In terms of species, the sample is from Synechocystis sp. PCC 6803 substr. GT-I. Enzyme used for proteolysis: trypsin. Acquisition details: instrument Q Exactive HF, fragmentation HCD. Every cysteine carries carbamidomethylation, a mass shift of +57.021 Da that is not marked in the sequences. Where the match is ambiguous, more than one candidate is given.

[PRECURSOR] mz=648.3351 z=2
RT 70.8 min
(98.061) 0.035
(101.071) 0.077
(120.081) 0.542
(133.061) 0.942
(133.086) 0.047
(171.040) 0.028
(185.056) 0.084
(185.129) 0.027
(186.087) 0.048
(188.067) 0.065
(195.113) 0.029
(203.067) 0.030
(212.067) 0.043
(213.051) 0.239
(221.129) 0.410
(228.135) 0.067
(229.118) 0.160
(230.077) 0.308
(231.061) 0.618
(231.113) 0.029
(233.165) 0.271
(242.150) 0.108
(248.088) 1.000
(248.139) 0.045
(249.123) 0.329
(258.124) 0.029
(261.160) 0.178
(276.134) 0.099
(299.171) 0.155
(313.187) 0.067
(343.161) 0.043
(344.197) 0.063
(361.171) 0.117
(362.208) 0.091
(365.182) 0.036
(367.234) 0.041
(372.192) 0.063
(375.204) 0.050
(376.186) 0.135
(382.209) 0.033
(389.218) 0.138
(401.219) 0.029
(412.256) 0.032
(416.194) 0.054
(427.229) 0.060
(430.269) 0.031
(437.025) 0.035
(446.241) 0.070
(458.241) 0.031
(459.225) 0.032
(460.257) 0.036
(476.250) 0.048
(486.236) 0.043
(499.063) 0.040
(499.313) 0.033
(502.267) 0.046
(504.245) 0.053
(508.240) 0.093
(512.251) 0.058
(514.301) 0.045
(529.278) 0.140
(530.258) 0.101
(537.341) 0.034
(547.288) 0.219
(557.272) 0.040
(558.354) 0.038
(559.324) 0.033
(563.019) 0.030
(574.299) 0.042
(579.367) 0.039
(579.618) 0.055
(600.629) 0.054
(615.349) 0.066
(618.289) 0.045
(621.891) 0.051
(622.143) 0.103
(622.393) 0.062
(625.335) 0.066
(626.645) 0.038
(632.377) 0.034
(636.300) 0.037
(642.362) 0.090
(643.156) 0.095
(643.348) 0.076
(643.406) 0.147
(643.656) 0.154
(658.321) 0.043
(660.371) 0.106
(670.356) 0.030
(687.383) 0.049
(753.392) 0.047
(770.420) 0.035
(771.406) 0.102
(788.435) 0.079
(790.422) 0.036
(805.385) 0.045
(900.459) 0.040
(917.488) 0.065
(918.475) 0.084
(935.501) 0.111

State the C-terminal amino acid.
Asparagine [N].

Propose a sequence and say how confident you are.
TFLNALQFIDN - confident

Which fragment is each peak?
101.07  imm(Q)
120.08  imm(F)
133.06  y1
185.13  internal-AL
186.09  internal-NA
221.13  a2
228.14  internal-LN
229.12  internal-ID
230.08  y2-H2O
231.06  y2-NH3
231.11  b2-H2O
233.17  internal-FL-CO
242.15  internal-LQ
248.09  y2
248.14  internal-QF-CO
249.12  b2
261.16  internal-FL
276.13  internal-QF
299.17  internal-LNA
313.19  internal-ALQ
343.16  y3-H2O
344.20  b3-H2O
361.17  y3
362.21  b3
375.20  internal-FLN
376.19  internal-FID
389.22  internal-LQF
412.26  internal-LNAL
427.23  internal-NALQ
446.24  internal-FLNA
458.24  b4-H2O
459.23  b4-NH3
460.26  internal-ALQF
476.25  b4
504.25  internal-QFID
508.24  y4
529.28  b5-H2O
530.26  b5-NH3
547.29  b5
618.29  y5-H2O
632.38  a6
636.30  y5
642.36  b6-H2O
643.35  b6-NH3
660.37  b6
770.42  b7-H2O
771.41  b7-NH3
788.44  b7
917.49  b8-H2O
918.48  b8-NH3
935.50  b8

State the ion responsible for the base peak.
The peak at m/z 248.088 is assigned to y2, which represents the last 2 residues (DN), charge 1+.

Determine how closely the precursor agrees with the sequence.
The computed m/z is 648.3352; the error is therefore -0.1 ppm.

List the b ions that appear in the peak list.
b2, b3, b4, b5, b6, b7 and b8.

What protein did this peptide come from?
Sll1089 protein (sll1089, P74251), residues 203 to 213.